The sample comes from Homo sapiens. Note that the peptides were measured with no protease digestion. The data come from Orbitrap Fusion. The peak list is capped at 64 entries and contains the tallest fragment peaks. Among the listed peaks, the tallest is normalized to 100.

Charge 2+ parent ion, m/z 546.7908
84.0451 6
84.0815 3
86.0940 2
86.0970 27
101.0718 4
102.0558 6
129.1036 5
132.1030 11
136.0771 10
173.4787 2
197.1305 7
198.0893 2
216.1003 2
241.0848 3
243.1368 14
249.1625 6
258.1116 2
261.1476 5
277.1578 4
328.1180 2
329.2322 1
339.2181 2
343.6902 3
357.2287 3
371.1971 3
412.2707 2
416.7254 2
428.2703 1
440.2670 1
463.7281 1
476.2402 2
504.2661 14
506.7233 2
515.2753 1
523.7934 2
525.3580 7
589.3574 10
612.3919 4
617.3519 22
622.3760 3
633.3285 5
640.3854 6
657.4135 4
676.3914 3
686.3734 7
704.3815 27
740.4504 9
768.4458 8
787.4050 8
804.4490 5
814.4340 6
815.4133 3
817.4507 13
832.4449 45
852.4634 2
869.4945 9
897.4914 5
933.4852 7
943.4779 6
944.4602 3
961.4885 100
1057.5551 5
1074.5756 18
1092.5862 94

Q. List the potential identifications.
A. RLSM(ox)LSQEI (prob. 99%)

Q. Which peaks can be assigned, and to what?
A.
ion	m/z
Imm-E-18	84.0451
Imm-L/I	86.0970
Imm-Q	101.0718
Imm-E	102.0558
y1	132.1030
int(SQ-18)	198.0893
int(SQ)	216.1003
y2-18	243.1368
int(QE)	258.1116
y2	261.1476
a3	329.2322
b3-18	339.2181
b6-18^2+	343.6902
b3	357.2287
y3-18	371.1971
b7^2+	416.7254
b4-64	440.2670
y4	476.2402
b4	504.2661
a5	589.3574
b5	617.3519
b6-64	640.3854
a6	676.3914
b6-18	686.3734
b6	704.3815
b7-64	768.4458
a7	804.4490
b7-18	814.4340
b7-17	815.4133
b7	832.4449
b8-64	897.4914
b8-18	943.4779
b8-17	944.4602
b8	961.4885
parent	1092.5862

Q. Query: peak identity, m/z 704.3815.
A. At m/z 704.3815 the ion is b6, which denotes the first 6 residues (RLSMLS), charge 1+.